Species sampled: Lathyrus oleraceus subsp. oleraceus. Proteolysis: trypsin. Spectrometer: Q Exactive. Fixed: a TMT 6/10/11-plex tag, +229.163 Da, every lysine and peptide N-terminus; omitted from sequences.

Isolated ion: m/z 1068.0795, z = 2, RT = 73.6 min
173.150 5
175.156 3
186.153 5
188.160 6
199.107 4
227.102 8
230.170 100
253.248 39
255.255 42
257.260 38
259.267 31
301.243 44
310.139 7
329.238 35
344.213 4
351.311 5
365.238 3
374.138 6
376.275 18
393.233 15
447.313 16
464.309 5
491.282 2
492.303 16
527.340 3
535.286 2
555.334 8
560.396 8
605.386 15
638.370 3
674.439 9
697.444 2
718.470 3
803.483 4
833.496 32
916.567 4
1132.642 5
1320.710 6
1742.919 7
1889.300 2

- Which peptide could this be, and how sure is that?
  1. VPEM[+15.9949]IGMSELENLAK 0.95

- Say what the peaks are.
  intact tag 230.17; a1 301.24; b1 329.24; internal PEM[+15.9949] 374.14; y1 376.28; y2 447.31; a3 527.34; b3 555.33; y3 560.40; b4-CH4SO 638.37; y4 674.44; y5 803.48; y6 916.57; y8 1132.64; y10 1320.71; y14-CH4SO 1742.92

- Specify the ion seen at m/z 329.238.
  The signal at m/z 329.238 corresponds to b1, namely the first residue (V), charge 1+.

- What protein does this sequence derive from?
  Oil body-associated protein 2A (KIW84_015179, A0A9D5BQ22, Pisum sativum), residues 134 to 148.

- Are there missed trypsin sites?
  Zero.